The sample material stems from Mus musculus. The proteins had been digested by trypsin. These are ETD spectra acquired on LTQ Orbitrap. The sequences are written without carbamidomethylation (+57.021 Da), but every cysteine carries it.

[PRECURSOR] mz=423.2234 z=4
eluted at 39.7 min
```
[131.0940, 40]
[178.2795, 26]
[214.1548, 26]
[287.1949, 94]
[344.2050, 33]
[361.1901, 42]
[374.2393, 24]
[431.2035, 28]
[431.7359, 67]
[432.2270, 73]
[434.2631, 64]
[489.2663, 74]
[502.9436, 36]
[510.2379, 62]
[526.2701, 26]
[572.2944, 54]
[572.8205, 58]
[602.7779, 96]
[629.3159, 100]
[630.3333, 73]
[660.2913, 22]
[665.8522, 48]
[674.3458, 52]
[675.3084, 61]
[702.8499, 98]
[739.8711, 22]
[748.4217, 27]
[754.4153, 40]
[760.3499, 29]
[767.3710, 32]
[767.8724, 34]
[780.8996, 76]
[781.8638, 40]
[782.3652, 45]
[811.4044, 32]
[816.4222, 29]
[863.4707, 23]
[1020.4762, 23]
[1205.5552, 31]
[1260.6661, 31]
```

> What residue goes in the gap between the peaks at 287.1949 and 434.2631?
Gap of 147.0682 observed, consistent with residue mass 147.0684 for phenylalanine (F).

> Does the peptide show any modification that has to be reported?
Yes, report oxidation on M3.

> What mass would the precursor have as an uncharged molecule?
The m/z less the proton mass (1.00728), all multiplied by 4, is 1688.864 Da.

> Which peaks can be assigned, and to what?
131.0940 = z1 +K | 287.1949 = z2 +R | 434.2631 = z3 +F | 748.4217 = z6 +TVN | 431.7359 = z7^2+ +N | 572.8205 = z10^2+ +KPG | 630.3333 = z11^2+ +D | 665.8522 = z12^2+ +A | 214.1548 = c2 +VP | 361.1901 = c3 +M[+15.9949] | 432.2270 = c4 +A | 572.2944 = c11^2+ | 629.3159 = c12^2+ +N | 702.8499 = c13^2+ +F | 780.8996 = c14^2+ +R | 863.4707 = z7+1 | 1260.6661 = z11+1 | 674.3458 = c6-1

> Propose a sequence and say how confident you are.
- VPM[+15.9949]ADKPGNTVNFRK, probability 99%

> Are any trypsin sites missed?
It contains 1, located after R14.

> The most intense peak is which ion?
That peak, m/z 629.3159, is c12^2+: the first 12 residues (VPMADKPGNTVN), charge 2+.